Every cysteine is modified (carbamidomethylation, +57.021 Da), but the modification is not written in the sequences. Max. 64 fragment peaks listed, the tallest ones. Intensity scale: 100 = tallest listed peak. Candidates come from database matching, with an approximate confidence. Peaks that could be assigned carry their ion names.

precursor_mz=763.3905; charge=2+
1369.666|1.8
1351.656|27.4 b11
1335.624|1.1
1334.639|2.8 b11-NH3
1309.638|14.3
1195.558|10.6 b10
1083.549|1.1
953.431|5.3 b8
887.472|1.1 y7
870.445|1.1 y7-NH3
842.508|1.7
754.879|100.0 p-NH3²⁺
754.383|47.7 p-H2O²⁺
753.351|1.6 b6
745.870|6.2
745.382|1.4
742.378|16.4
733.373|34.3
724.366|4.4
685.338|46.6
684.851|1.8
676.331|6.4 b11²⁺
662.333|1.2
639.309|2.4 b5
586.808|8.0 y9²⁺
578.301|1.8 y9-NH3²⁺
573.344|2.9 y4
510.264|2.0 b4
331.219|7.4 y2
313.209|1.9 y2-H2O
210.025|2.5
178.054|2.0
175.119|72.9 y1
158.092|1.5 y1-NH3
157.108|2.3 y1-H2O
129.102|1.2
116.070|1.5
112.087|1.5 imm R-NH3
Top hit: (pyro)-QLERENAELERR
Assignment confidence: very high, 99%
PTMs: cyclisation to pyroglutamate on the N-terminus | Formula: C62H104N22O23 | Monoisotopic mass: 1524.7645 Da | Precursor error: +1.3 ppm | Share of listed intensity explained: 69% | Backbone bonds with an ion: 7 of 11 | Residues the ladder does not order: Q1-E3, A7-E8, L9-E10

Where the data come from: Species in the dataset: Homo sapiens and Mus musculus. Digested with trypsin. The spectra were recorded on Q Exactive.